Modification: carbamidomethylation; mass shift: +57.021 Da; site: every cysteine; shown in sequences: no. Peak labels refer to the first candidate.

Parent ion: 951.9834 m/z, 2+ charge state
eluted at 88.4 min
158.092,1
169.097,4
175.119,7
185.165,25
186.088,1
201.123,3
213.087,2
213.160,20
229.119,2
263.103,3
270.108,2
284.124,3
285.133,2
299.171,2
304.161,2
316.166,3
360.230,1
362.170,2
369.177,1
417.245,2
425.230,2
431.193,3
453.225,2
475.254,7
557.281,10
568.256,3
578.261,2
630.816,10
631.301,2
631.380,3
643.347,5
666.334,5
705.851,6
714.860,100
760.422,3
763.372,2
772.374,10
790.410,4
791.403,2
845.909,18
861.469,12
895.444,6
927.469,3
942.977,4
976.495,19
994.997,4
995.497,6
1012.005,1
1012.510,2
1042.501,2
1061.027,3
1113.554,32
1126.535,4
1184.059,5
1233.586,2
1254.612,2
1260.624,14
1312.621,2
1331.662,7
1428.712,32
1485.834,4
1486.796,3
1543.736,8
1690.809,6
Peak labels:
158.09  y1-NH3
169.10  internal PA
175.12  y1
185.17  a2
213.09  internal DP
213.16  b2
263.10  internal FD
284.12  internal DPA
285.13  internal FH
304.16  y2
316.17  internal PAF
360.23  b3
362.17  internal VFD
417.25  y3
431.19  internal FDPA
453.23  internal PAFH
475.25  b4
557.28  y9 2+
568.26  internal PAFHD
630.82  y10 2+
631.38  y5
643.35  b6
666.33  y11 2+
705.85  y12-H2O 2+
714.86  y12 2+
760.42  y6
763.37  y13-H2O 2+
772.37  y13 2+
790.41  b7
791.40  b14-H2O 2+
845.91  y14 2+
861.47  y7
895.44  y15 2+
927.47  b8
942.98  precursor-H2O 2+
976.50  y8
1042.50  b9
1113.55  y9
1260.62  y10
1331.66  y11
1428.71  y12
1543.74  y13
1690.81  y14
Rank 1: LVFDPAFHDTETLLER 0.99
Modifications: none
Theoretical neutral mass: 1901.9523 Da
Bonds covered: 14 of 15
Neutral mass: 1901.952 Da

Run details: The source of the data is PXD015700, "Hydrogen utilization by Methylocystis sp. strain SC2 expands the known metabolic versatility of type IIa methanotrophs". The sample was prepared from Methylocystis hydrogenophila. Experimental condition: strain: SC2; material: cells. The sample was digested using trypsin. Source instrument: Q Exactive.